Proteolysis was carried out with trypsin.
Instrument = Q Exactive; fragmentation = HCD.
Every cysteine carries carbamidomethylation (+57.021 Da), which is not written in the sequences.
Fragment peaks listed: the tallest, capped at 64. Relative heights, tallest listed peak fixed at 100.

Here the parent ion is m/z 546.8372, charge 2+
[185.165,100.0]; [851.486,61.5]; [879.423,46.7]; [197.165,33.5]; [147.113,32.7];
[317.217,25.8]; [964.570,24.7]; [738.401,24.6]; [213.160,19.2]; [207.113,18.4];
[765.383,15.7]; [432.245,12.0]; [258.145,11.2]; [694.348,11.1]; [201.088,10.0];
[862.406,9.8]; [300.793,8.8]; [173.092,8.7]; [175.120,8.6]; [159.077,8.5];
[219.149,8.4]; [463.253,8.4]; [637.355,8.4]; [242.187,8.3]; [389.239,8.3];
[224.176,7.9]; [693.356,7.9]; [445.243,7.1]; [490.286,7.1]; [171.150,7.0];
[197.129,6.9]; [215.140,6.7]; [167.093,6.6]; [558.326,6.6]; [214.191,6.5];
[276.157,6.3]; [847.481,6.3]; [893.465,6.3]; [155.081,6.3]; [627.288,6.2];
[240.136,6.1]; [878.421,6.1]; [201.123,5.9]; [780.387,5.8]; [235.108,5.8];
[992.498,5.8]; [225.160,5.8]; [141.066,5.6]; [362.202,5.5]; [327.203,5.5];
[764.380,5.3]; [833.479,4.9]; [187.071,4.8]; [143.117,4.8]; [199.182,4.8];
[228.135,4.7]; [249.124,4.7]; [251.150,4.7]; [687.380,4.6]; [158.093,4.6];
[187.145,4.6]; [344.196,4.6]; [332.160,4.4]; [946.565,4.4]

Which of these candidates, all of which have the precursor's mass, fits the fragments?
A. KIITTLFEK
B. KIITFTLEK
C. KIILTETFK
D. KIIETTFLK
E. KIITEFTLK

(B)
Counting the matched b and y ions gives 8 for A, 10 for B, 6 for C, 7 for D and 8 for E.

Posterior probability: 0.99
Fragment assignments:
ion	m/z
y1	147.113
y2	276.157
y3	389.239
y4	490.286
y5	637.355
y6	738.401
y7	851.486
y8	964.570
b2	242.187
b8	946.565
y2-18	258.145
y7-18	833.479
b2-18	224.176
b2-17	225.160
a2	214.191
internal ITFT	463.253
Further peaks fit a co-eluting peptide: VINAFDDGLK/2 at m/z 546.29, with b2 213.160, y3 317.217, b3 327.203, y4 432.245, y8 879.423, y9 992.498